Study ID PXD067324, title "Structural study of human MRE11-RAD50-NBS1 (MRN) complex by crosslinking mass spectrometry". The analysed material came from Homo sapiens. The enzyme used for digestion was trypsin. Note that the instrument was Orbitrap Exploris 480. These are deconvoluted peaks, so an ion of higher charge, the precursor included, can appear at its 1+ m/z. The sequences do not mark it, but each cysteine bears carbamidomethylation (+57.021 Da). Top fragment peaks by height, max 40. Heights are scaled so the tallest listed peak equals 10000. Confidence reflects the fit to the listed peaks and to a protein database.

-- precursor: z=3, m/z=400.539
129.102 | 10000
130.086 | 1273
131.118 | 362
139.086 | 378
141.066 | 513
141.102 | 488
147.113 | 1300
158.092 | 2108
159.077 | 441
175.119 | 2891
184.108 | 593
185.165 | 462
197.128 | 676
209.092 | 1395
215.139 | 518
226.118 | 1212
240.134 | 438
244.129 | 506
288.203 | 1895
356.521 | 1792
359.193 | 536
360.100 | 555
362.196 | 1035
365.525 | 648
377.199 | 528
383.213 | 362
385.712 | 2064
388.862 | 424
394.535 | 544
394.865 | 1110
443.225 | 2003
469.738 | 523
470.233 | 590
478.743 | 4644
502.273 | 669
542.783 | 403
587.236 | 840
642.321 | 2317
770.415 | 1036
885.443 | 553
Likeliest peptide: DKADKD[-18.0106]EQIR (weak, 50%); else DKADKDE[-18.0106]QIR (weak, 40%)
Too few site-determining ions to place the modification firmly.
Neutral mass: 1198.595 Da
Marked peaks under the best match: 158.092 = y1-NH3, 175.119 = y1, 226.118 = b2-H2O, 244.129 = b2, 288.203 = y2, 362.196 = y9(3+), 377.199 = y6-NH3(2+), 385.712 = y6(2+), 394.535 = p-H2O(3+), 394.865 = p-NH3(3+), 443.225 = y7(2+), 469.738 = y8-H2O(2+), 470.233 = y8-NH3(2+), 478.743 = y8(2+), 642.321 = y5, 770.415 = y6, 885.443 = y7